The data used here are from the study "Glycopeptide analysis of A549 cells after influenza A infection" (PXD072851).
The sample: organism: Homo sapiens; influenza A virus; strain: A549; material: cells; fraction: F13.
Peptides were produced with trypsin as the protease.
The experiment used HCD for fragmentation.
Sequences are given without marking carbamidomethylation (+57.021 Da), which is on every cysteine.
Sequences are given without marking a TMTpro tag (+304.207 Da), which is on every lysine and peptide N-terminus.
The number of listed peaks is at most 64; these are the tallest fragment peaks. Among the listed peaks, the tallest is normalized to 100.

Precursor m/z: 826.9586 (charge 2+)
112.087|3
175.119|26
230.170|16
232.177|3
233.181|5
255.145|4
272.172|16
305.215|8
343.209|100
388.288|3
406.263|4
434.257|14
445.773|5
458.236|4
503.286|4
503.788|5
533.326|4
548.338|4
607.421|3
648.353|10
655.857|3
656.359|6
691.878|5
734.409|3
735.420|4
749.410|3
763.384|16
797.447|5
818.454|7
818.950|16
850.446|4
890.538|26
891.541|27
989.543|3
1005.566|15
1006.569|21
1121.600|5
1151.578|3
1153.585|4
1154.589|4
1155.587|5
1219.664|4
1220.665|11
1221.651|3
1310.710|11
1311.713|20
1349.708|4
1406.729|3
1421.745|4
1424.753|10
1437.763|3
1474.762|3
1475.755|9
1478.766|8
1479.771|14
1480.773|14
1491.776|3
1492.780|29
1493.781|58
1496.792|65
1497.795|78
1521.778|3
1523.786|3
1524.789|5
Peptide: EVDDKDAPR (0.99)
Formula: C58[13C]14H119N15[15N]4O24
Calculated mass: 1651.9026 Da
Precursor error: +0.0 ppm
Matched intensity: 39%
Backbone bonds with an ion: 8 of 8
From protein: Splicing regulatory glutamine/lysine-rich protein 1 (SREK1, Q8WXA9)
Organism: Homo sapiens
Observed mass: 1651.903 Da
Fragment annotation:
ion	m/z
imm R-NH3	112.087
y1+	175.119
y2-NH3+	255.145
y2+	272.172
cleaved tag	305.215
y3+	343.209
a1+	406.263
b1+	434.257
y5++	445.773
y4+	458.236
y6++	503.286
b2+	533.326
b3+	648.353
b6++	655.857
b4+	763.384
precursor-NH3++	818.454
y5+	890.538
y5+ M+1	891.541
y6+	1005.566
y8+	1219.664
b6+	1310.710